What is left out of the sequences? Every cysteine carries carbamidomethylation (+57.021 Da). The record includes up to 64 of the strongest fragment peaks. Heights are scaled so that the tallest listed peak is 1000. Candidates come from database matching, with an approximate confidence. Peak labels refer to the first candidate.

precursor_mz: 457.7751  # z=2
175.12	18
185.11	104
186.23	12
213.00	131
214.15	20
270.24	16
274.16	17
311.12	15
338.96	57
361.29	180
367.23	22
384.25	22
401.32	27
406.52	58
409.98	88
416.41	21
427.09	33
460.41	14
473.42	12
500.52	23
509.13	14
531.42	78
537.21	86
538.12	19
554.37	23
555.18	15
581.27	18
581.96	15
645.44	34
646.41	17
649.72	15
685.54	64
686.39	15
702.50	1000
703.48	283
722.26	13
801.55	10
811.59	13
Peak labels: y1 175.12, y3 361.29, y5 531.42, y6 645.44, y7 702.50, y8^2+ 401.32, b4 384.25, b6 554.37, y7-17 685.54, b4-17 367.23, b6-17 537.21, a2 185.11, b6-17 isotope 538.12, y6 isotope 646.41, y7-17 isotope 686.39, y7 isotope 703.48
Likeliest peptide: LVGNAVSVR (99%)
Modified residues: none
Theoretical neutral mass: 913.5345 Da
Precursor error: +1.2 ppm
Matched intensity: 76%
Bond coverage: 6 of 8
Protein: Type II methyltransferase M2.BsuMI (ydiP, O34680)
Position in protein: 275-283
Taxon: Bacillus subtilis

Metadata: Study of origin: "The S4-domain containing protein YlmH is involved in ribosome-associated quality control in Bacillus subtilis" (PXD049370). The sample was obtained from Bacillus subtilis subsp. subtilis str. 168. Sample details: strain: 168; material: cells; medium: LB; extract: anti-FLAG affinity pull-down, in-gel tryptic digest. Digestion enzyme: trypsin. Acquisition was done on Q Exactive Plus. The fragment scans are low resolution (about ±0.5 m/z).